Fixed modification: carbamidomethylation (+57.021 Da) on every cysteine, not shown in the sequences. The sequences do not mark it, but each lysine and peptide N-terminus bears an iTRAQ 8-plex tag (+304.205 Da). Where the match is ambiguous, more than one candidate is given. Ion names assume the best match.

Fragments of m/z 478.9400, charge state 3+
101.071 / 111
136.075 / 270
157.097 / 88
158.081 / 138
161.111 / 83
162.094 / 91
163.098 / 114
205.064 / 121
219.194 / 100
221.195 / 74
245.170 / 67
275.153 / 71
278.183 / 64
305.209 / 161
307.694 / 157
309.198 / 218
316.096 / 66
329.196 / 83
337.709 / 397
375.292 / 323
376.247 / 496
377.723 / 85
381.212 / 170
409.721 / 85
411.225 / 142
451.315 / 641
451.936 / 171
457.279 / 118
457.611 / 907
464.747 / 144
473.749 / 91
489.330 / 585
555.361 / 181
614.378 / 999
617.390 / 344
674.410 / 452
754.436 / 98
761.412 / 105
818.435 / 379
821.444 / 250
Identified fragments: 451.32 is y1+ +K, 614.38 is y2+ +Y, 307.69 is y2++, 761.41 is y3+ +M[Oxidation], 381.21 is y3++, 818.44 is y4+ +G, 409.72 is y4++, 473.75 is y5++ +Q, 376.25 is b1+ +A, 489.33 is b2+ +I, 617.39 is b3+ +Q, 674.41 is b4+ +G, 821.44 is b5+ +M[Oxidation], 754.44 is y4-CH4SO+, 377.72 is y4-CH4SO++, 457.61 is prec-CH4SO+++, 205.06 is int(GM[Oxidation]), 101.07 is imm Q, 136.08 is imm Y, 305.21 is whole tag
Top candidate: AIQGM[Oxidation]YK
Conf.: fairly high
Chemical formula: C50[13C]14H107N15[15N]2O17S; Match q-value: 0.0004; Source protein: Uncharacterized protein (PHATRDRAFT_48468, B7G789); Position in protein: 256-262; Protein's organism: Phaeodactylum tricornutum; Measured neutral mass: 1433.798 Da

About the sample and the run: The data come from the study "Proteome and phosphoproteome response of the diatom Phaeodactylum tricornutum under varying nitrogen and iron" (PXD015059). The analysed material came from Phaeodactylum tricornutum. The sample: material: cells. Cleaved with trypsin. Instrument | LTQ Orbitrap Velos.